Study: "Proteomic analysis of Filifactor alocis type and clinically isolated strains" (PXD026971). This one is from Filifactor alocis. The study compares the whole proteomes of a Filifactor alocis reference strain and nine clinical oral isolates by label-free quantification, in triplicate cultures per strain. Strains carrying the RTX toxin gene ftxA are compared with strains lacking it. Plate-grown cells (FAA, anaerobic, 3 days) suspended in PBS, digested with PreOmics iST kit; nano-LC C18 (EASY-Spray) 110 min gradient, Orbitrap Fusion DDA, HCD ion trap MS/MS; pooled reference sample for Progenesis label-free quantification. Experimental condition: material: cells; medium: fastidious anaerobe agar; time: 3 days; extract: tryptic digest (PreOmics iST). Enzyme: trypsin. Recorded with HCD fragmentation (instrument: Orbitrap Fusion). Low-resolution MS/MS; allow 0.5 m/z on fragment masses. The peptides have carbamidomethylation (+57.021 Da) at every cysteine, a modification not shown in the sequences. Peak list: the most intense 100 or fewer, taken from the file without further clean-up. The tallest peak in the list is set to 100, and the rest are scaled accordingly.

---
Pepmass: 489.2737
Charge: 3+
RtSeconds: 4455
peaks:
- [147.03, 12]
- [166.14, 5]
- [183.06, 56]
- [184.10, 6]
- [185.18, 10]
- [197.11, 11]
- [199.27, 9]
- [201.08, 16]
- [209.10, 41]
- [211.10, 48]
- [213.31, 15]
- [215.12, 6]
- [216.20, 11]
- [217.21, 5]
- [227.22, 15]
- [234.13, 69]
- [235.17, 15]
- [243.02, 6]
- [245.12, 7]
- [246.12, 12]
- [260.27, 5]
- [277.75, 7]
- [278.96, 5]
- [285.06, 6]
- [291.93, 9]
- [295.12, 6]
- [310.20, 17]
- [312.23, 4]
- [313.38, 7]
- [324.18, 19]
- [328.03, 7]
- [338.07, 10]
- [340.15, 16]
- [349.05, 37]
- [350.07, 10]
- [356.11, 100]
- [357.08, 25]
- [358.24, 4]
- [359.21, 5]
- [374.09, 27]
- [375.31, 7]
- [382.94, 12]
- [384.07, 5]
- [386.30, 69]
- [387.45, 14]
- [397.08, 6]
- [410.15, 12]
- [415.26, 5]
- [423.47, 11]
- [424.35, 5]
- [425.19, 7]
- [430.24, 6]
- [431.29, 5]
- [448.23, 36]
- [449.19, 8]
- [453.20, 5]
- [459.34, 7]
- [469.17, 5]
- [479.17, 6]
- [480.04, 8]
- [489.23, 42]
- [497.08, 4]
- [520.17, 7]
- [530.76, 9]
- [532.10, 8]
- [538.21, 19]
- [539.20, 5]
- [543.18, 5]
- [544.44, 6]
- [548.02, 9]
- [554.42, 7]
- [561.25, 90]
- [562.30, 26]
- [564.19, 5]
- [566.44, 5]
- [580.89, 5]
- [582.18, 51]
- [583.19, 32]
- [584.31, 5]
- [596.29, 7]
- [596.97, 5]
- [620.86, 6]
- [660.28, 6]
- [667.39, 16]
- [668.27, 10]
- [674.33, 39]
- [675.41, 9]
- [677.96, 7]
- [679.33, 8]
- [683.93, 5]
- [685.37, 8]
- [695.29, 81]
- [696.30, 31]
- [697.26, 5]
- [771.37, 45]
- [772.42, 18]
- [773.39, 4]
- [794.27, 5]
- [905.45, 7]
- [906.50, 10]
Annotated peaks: y1 +K at 147.03; y2 +S at 234.13; y3 +D at 349.05; y4 +V at 448.23; y5 +I at 561.25; y6 +I at 674.33; y7 +P at 771.37; y7^2+ at 386.30; b2 +AH at 209.10; b3 +F at 356.11; b4^2+ +P at 227.22; b5 +E at 582.18; b6 +L at 695.29; b8 +PI at 905.45; b12^2+ at 660.28; b5-18 at 564.19; b3-18 or y6^2+ at 338.07; y3 isotope at 350.07; b3 isotope at 357.08; y4 isotope at 449.19; y5 isotope at 562.30; y6 isotope at 675.41; b6 isotope at 696.30; y7 isotope at 772.42
Possible peptides:
- AHFPELPIIVDSK [99%]
Share of listed intensity explained: 52%; Cleavages seen: 11 of 12; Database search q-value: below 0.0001; Organism: Filifactor alocis